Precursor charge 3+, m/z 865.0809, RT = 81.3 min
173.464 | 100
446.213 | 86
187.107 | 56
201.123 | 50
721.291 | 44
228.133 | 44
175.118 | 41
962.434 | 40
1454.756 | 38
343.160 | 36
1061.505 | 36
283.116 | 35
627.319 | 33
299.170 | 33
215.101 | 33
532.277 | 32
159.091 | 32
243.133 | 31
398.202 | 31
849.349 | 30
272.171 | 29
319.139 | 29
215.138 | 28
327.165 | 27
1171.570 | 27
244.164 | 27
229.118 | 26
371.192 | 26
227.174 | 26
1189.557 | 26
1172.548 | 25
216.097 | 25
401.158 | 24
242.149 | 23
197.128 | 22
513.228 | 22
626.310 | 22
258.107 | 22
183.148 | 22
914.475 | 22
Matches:
  DVQSTLSPGDQLYQVIQSWEHY (0.90)
Mods: none; Formula: C116H169N29O39; Theoretical neutral mass: 2592.2132 Da; Intensity explained: 30%; Bond coverage: 8 of 21; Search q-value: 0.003; Observed mass: 2592.221 Da; Order not shown by the fragments: D1-V2, S4-Y13, S18-E20, H21-Y22
Peak assignments: 319.139 (y2); 721.291 (y5); 849.349 (y6); 962.434 (y7); 1061.505 (y8); 1189.557 (y9); 215.101 (b2); 343.160 (b3); 513.228 (b5-H2O); 626.310 (b6-H2O); 187.107 (a2); 159.091 (imm(W))

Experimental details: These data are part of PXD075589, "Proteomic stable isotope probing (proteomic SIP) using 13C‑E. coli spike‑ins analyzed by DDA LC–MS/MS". Sample details: organism: mouse gut microbiome with Escherichia coli spike-in; material: feces peptides spiked with E. coli peptides; treatment: 13C-labeled E. coli peptide spike-in; dose: 50 atom% 13C. enzyme=trypsin. Fragment spectra were generated by HCD and measured on Orbitrap Fusion.